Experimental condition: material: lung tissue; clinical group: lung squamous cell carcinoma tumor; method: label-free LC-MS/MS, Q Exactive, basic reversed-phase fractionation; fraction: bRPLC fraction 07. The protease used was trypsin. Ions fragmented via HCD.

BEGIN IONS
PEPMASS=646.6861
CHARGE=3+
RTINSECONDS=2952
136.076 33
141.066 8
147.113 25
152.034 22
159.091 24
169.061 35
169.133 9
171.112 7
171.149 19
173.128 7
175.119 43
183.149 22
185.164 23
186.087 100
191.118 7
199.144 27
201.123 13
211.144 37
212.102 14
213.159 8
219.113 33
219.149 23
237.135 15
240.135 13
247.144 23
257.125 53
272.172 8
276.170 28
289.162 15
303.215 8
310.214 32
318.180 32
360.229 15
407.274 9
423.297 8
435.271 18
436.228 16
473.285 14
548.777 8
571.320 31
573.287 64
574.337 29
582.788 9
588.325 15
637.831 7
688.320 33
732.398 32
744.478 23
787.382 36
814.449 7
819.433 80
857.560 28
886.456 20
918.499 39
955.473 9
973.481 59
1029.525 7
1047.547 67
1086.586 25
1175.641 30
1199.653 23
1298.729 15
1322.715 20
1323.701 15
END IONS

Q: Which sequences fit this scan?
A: GQAFVIFKEVSSATNALR
Certainty: confident, 99%

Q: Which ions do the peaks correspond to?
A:
175.119  y1
473.285  y4
574.337  y5
732.398  y7
819.433  y8
918.499  y9
1047.547  y10
1175.641  y11
588.325  y11^2+
1322.715  y12
186.087  b2
257.125  b3
1029.525  y10-H2O
169.061  b2-NH3
318.180  internal-AFV
360.229  internal-FVI